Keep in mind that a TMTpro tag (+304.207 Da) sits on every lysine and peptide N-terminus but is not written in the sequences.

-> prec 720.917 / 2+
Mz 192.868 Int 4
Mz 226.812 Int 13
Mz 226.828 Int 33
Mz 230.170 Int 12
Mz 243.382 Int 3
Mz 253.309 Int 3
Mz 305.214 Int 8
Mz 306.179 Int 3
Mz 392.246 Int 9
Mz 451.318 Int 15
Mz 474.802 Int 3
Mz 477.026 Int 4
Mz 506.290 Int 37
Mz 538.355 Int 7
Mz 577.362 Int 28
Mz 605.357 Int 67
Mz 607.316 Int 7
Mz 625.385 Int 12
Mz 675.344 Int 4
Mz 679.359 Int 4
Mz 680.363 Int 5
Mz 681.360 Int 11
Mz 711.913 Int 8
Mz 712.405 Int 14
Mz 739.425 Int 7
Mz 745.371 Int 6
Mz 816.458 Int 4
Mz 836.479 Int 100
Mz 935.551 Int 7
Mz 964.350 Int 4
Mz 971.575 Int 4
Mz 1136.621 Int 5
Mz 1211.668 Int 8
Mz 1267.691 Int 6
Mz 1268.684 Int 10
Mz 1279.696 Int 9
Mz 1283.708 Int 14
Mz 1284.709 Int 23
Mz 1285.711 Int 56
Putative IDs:
- SNVPNSSK, confident, 99%
Modifications: only the fixed ones
Share of listed intensity explained: 56%
Bonds covered: 7 of 7
Order not fixed by the main ion series: none
Peaks accounted for:
Mz 192.868 Int 4 <?>
Mz 226.812 Int 13 <?>
Mz 226.828 Int 33 <?>
Mz 230.170 Int 12 <?>
Mz 243.382 Int 3 <?>
Mz 253.309 Int 3 <?>
Mz 305.214 Int 8 <tag ion>
Mz 306.179 Int 3 <?>
Mz 392.246 Int 9 <b1>
Mz 451.318 Int 15 <y1>
Mz 474.802 Int 3 <?>
Mz 477.026 Int 4 <?>
Mz 506.290 Int 37 <b2>
Mz 538.355 Int 7 <y2>
Mz 577.362 Int 28 <a3>
Mz 605.357 Int 67 <b3>
Mz 607.316 Int 7 <?>
Mz 625.385 Int 12 <y3>
Mz 675.344 Int 4 <?>
Mz 679.359 Int 4 <?>
Mz 680.363 Int 5 <?>
Mz 681.360 Int 11 <?>
Mz 711.913 Int 8 <precursor-H2O^2>
Mz 712.405 Int 14 <precursor-NH3^2>
Mz 739.425 Int 7 <y4>
Mz 745.371 Int 6 <?>
Mz 816.458 Int 4 <b5>
Mz 836.479 Int 100 <y5>
Mz 935.551 Int 7 <y6>
Mz 964.350 Int 4 <?>
Mz 971.575 Int 4 <?>
Mz 1136.621 Int 5 <?>
Mz 1211.668 Int 8 <?>
Mz 1267.691 Int 6 <?>
Mz 1268.684 Int 10 <?>
Mz 1279.696 Int 9 <?>
Mz 1283.708 Int 14 <?>
Mz 1284.709 Int 23 <?>
Mz 1285.711 Int 56 <?>

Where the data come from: The proteins were cleaved with trypsin. Acquisition was done on Orbitrap Fusion Lumos.